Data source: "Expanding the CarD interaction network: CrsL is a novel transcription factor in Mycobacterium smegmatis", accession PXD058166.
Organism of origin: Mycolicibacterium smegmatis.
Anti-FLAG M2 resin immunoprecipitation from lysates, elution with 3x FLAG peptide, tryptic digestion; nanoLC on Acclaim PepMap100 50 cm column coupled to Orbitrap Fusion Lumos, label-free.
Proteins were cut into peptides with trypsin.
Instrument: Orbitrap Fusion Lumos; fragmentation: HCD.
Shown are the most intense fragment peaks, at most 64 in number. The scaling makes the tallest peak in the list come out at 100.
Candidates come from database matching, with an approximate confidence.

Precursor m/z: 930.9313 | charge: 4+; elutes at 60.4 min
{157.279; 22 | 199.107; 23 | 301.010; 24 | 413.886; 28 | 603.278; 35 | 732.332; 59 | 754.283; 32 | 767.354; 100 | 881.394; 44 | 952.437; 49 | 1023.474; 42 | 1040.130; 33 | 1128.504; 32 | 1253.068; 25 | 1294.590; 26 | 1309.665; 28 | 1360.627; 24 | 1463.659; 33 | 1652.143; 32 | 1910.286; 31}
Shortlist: {"TSDWIIDMGPEGGAGGGTVVAQGTPEDVAANPDSYTGK": "toss-up, 60%"}
Observed mass: 3719.696 Da
Fragment assignments:
199.107 internal TP
603.278 b5
732.332 y14²⁺
767.354 y7
881.394 y8
952.437 y9
1023.474 y10
1294.590 y28-NH3²⁺
1463.659 y14